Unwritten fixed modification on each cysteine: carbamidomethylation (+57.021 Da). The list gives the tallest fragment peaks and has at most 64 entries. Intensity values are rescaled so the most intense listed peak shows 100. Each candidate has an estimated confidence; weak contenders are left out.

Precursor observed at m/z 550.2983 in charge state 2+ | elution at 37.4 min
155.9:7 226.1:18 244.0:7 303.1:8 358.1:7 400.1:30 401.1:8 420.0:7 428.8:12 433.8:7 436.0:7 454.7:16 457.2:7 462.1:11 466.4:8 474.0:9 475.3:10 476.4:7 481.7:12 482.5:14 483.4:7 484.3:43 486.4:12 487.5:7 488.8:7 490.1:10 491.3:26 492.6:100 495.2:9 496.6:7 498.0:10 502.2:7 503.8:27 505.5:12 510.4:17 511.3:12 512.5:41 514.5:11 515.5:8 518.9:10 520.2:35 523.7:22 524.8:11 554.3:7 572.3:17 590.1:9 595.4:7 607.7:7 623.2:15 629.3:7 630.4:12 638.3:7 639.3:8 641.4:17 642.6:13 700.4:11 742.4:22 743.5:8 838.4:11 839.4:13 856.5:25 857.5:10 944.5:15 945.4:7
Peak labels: 155.9 y1 | 303.1 y2 | 400.1 y3 | 641.4 y5 | 742.4 y6 | 856.5 y7 | 428.8 y7^2 | 492.6 y8^2 | 244.0 b2 | 358.1 b3 | 572.3 b5 | 700.4 b6 | 944.5 b8 | 838.4 y7-H2O | 839.4 y7-NH3 | 226.1 b2-H2O | 554.3 b5-H2O | 401.1 y3 M+1 | 743.5 y6 M+1 | 857.5 y7 M+1 | 945.4 b8 M+1
Proposed sequence: DKNTIKPFH 0.99
Molecular formula: C50H78N14O14
Backbone bonds with an ion: 8 of 8
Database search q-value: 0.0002
From protein: Glutamate--cysteine ligase (gcs1, Q09768)
Position in protein: 264-272
Organism: Schizosaccharomyces pombe
Observed mass: 1098.582 Da
Residues whose order the peaks leave open: none

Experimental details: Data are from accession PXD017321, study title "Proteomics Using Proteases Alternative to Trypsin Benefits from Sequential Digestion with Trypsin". The sample was taken from Schizosaccharomyces pombe OY26. Conditions of this sample: strain: oy26; material: whole cell lysate; extract: in-gel digest with AspN. Protease used: Asp-N. Spectra were recorded on LTQ Orbitrap Elite using CID fragmentation. Fragments were measured at unit resolution, so match them within 0.5 m/z.